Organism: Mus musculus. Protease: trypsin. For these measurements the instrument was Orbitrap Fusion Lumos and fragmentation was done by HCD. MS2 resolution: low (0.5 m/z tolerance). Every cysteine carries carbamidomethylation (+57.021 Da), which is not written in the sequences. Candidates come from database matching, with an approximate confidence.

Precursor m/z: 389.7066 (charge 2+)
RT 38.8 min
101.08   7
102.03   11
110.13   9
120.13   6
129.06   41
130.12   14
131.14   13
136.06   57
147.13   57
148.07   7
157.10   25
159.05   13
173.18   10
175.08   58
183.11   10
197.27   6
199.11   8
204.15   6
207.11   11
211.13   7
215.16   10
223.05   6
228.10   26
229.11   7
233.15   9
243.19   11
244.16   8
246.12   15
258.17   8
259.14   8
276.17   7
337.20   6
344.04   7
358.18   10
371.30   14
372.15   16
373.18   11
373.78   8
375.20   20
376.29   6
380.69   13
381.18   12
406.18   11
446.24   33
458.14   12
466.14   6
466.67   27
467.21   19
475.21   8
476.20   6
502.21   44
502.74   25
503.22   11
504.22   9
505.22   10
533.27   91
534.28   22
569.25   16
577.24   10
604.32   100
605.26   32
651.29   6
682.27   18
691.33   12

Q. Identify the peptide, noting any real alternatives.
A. {"SSASASIR": "99%"}

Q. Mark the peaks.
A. y3+ = 375.20 | y4+ = 446.24 | y5+ = 533.27 | y6+ = 604.32 | y7+ = 691.33 | b3+ = 246.12 | y3-NH3+ = 358.18 | y7-H2O++ = 337.20 | b3-H2O+ = 228.10 | a2+ = 147.13 | y1-H2O+ or b2-H2O+ = 157.10 | y1+ or b2+ = 175.08 | parent-H2O++ = 380.69 | y3+ iso1 = 376.29 | y5+ iso1 = 534.28 | y6+ iso1 = 605.26

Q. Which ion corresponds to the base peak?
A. m/z 604.32 is identified as y6+, representing the last 6 residues (ASASIR), charge 1+.

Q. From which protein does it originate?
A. SH2 domain-containing protein 3C (Sh2d3c, Q9QZS8), residues 35 to 42.

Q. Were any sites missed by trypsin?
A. It has none.

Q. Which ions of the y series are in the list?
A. y3, y4, y5, y6 and y7.